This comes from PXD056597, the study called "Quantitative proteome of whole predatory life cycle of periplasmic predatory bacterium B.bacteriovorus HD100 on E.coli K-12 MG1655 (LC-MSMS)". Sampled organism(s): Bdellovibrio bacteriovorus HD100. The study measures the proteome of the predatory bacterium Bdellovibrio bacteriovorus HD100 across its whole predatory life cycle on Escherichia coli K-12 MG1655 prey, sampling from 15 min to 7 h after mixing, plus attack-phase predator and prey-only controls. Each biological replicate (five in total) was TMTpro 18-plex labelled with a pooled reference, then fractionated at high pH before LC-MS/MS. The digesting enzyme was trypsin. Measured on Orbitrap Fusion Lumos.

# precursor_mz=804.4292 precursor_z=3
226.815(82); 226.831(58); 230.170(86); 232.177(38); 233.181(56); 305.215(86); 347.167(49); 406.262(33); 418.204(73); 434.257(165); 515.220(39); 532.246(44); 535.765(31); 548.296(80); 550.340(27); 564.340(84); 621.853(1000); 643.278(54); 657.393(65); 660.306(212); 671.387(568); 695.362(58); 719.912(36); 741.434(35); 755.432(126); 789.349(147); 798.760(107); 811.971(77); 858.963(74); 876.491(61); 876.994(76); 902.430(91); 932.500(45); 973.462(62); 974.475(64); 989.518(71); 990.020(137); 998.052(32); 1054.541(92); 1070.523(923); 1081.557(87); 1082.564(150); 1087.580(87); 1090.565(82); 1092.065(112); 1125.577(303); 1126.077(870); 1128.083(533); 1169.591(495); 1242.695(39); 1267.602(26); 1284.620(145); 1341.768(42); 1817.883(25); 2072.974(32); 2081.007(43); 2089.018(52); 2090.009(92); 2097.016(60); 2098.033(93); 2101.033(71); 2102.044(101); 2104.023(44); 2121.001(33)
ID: (+304.21)-ENFK(+304.21)DVPAIEQNAGDR
Posterior probability: 99%
Theoretical neutral mass: 2410.2738 Da
Bonds covered: 13 of 15
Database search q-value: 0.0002
Taxon: Bdellovibrio bacteriovorus
Observed mass: 2410.266 Da
Identified fragments:
y(3) +GDR 347.167
y(4) +A 418.204
y(5) +N 532.246
y(6) +Q 660.306
y(7) +E 789.349
y(8) +I 902.430
y(9) +A 973.462
y(10) +P 1070.523
y(10)²⁺ 535.765
y(11) +V 1169.591
y(12) +D 1284.620
y(13)²⁺ +K(+304.21) 858.963
y(14)²⁺ +F 932.500
y(15)²⁺ +N 989.518
b(1) +(+304.21)-E 434.257
b(2) +N 548.296
b(3) +F 695.362
b(4)²⁺ +K(+304.21) 564.340
b(5) +D 1242.695
b(5)²⁺ 621.853
b(6) +V 1341.768
b(6)²⁺ 671.387
b(7)²⁺ +P 719.912
b(8)²⁺ +A 755.432
b(9)²⁺ +I 811.971
b(10)²⁺ +E 876.491
y(5)-NH3 515.220
y(6)-NH3 643.278
y(12)-NH3 1267.602
a(1) 406.262
prec-NH3³⁺ 798.760
intact tag 305.215
b(10)²⁺ isotope 876.994
y(15)²⁺ isotope 990.020